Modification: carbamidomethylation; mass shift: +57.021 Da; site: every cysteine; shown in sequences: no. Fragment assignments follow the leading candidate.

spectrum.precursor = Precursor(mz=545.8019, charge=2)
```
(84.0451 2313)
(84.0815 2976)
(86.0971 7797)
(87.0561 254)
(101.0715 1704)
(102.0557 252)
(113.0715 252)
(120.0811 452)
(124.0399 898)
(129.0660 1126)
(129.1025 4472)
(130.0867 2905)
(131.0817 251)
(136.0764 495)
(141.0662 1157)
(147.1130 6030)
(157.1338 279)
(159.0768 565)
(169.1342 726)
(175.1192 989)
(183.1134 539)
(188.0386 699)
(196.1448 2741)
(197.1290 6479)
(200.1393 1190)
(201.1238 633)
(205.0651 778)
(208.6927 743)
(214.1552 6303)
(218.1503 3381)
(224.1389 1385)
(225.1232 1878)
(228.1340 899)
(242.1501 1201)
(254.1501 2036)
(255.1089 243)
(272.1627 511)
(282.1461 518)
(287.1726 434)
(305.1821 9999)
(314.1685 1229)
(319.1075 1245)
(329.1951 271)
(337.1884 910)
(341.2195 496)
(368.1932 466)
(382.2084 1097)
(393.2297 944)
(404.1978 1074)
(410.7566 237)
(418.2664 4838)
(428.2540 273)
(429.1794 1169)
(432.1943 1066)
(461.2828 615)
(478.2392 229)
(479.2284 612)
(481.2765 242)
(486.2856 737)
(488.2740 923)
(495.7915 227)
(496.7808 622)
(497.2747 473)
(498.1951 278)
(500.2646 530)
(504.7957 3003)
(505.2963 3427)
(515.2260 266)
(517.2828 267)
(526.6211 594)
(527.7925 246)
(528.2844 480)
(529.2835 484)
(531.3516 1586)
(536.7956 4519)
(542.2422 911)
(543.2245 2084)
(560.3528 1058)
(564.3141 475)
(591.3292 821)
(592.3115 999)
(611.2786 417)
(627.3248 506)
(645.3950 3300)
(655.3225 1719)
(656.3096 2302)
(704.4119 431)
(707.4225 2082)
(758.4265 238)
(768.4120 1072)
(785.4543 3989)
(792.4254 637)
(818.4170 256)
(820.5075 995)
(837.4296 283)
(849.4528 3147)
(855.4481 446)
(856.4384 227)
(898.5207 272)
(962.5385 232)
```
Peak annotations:
m/z 147.1130: y1 +K
m/z 218.1503: y2 +A
m/z 305.1821: y3 +S
m/z 418.2664: y4 +I
m/z 531.3516: y5 +I
m/z 645.3950: y6 +N
m/z 792.4254: y7 +M[Oxidation]
m/z 849.4528: y8 +G
m/z 962.5385: y9 +L
m/z 242.1501: b2 +QL
m/z 129.1025: y1-18
m/z 130.0867: y1-17
m/z 200.1393: y2-18
m/z 201.1238: y2-17
m/z 287.1726: y3-18
m/z 785.4543: y8-64
m/z 224.1389: b2-18
m/z 225.1232: b2-17
m/z 282.1461: b3-17
m/z 382.2084: b4-64
m/z 429.1794: b4-17
m/z 542.2422: b5-18
m/z 543.2245: b5-17
m/z 655.3225: b6-18
m/z 656.3096: b6-17
m/z 768.4120: b7-18
m/z 855.4481: b8-18
m/z 101.0715: a1
m/z 214.1552: a2
m/z 536.7956: parent-18^2
m/z 205.0651: int. GM[Oxidation]
m/z 228.1340: int. NI
m/z 319.1075: int. GM[Oxidation]N
m/z 341.2195: int. NII
m/z 428.2540: int. NIIS
m/z 432.1943: int. LGM[Oxidation]N
m/z 84.0451: imm(Q-17)
m/z 84.0815: imm(K-17)
m/z 86.0971: imm(L/I)
m/z 87.0561: imm(N)
Potential peptides:
1. QLGM[Oxidation]NIISAK (prob. 99%)
Chemical formula: C46H83N13O15S | Calculated mass: 1089.5852 Da | Error: +3.7 ppm
Looks chimeric with: GTILFVGTKR, charge 2, m/z 546.33; its peaks: b2 159.0768, y1 175.1192, b3 272.1627, y4 461.2828, y5 560.3528, y6 707.4225, y7 820.5075

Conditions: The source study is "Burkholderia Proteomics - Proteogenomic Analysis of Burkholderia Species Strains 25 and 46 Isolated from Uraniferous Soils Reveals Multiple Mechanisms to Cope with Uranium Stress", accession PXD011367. Organism: Burkholderia sp. H5.7(2011). Conditions of this sample: strain: SRS-46; genome: SAMN08567954; material: cells; treatment: untreated (no uranium); dose: 0 µM uranium; time: 1 day; medium: 4 M medium with 0.04% yeast extract. Enzyme: trypsin. These spectra were measured on Q Exactive.